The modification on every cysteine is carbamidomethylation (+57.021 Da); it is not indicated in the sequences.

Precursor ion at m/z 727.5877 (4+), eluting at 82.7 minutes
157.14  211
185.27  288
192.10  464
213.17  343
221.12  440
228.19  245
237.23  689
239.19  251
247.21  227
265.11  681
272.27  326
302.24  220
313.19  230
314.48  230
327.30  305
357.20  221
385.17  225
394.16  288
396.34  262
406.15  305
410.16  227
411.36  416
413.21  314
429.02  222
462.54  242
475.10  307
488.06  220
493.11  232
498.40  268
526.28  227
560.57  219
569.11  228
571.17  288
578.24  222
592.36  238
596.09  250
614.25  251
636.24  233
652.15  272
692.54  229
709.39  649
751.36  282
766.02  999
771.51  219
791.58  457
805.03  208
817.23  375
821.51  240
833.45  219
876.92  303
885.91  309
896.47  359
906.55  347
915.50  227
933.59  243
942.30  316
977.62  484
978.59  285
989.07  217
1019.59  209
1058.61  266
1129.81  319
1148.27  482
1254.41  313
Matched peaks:
411.36 → y3+
526.28 → y4+
791.58 → y6+
396.34 → y6++
906.55 → y7+
1019.59 → y8+
817.23 → y14++
885.91 → y15++
942.30 → y16++
977.62 → y17++
652.15 → y17+++
1148.27 → y20++
766.02 → y20+++
265.11 → b2+
157.14 → y1-H2O+
247.21 → b2-H2O+
692.54 → b6-H2O+
237.23 → a2+
Assignment: YTFSNPDEALHAVEQGEIDHQDHVR, 0.99
PTMs: none
Intensity explained: 36%
Backbone bonds with an ion: 11 of 24
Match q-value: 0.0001
From protein: DNA-directed RNA polymerase subunit beta' (rpoC, Q9RVW0)
Protein positions: 858-882
Protein's organism: Deinococcus radiodurans
Measured neutral mass: 2906.322 Da

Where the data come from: The sample was digested using trypsin. The peptide ions were fragmented by HCD. The fragment scans are low resolution (about ±0.5 m/z).